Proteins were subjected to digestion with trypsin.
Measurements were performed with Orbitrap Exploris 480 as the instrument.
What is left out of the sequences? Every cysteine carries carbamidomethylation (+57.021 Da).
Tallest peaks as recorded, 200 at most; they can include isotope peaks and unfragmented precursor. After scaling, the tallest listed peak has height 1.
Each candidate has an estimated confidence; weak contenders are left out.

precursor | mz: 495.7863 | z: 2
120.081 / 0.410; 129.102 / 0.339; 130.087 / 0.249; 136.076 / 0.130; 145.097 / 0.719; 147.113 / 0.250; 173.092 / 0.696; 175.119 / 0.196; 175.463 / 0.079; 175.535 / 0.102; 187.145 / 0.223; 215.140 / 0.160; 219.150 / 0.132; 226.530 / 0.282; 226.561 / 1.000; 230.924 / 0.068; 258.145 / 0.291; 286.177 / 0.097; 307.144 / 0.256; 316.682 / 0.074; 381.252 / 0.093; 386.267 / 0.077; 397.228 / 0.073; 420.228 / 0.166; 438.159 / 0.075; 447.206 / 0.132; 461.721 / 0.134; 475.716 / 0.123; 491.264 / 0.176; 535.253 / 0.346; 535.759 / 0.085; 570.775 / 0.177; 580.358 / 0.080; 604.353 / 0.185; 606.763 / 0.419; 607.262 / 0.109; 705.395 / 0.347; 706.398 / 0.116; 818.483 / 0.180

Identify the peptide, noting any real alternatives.
#1 TALTLALCK (99%)

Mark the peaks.
ion	m/z
y(1) +K	147.113
y(2) +C	307.144
y(3) +L	420.228
y(4) +A	491.264
y(5) +L	604.353
y(6) +T	705.395
y(7) +L	818.483
b(2) +TA	173.092
b(3) +L	286.177
y(1)-H2O	129.102
y(1)-NH3	130.087
a(2)	145.097
y(6) isotope	706.398

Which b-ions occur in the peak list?
b2 and b3.

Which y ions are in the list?
y1, y2, y3, y4, y5, y6 and y7.

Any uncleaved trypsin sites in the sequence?
Missed cleavages: none.

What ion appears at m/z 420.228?
m/z 420.228 is identified as y(3), representing the last 3 residues (LCK), charge 1+.